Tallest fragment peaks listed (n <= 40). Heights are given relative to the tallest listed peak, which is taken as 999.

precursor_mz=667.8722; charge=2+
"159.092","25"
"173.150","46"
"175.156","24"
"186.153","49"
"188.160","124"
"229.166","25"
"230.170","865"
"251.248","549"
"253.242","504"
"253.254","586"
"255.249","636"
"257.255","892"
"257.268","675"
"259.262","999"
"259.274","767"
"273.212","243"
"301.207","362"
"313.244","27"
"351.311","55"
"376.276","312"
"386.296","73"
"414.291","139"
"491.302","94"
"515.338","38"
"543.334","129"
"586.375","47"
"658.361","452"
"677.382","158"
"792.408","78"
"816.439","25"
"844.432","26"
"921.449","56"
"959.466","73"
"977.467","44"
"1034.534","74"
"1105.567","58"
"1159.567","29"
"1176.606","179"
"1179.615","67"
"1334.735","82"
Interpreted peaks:
immonium W	159.092
cleaved tag	230.170
a1	273.212
b1	301.207
y1	376.276
a2	386.296
b2	414.291
y2	491.302
a3	515.338
b3	543.334
b4	658.361
y3	677.382
y4	792.408
b5	844.432
y5	921.449
b6	959.466
y6	1034.534
prec	1334.735
Best hit: [+229.1629]-ALEDWDK[+229.1629], very high
Modifications: a TMT 6/10/11-plex tag on the N-terminus and a TMT 6/10/11-plex tag on K7 | Monoisotopic mass: 1333.7284 Da | Mass error: +1.1 ppm | Bonds covered: 6 of 6 | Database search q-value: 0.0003 | Protein's organism: Mytilus galloprovincialis | Precursor neutral mass: 1333.730 Da

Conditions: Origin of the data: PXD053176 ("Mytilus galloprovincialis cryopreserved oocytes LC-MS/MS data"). Sampled organism(s): Mytilus galloprovincialis. The peptides result from digestion with trypsin. The experiment used LTQ Orbitrap Elite as its mass spectrometer.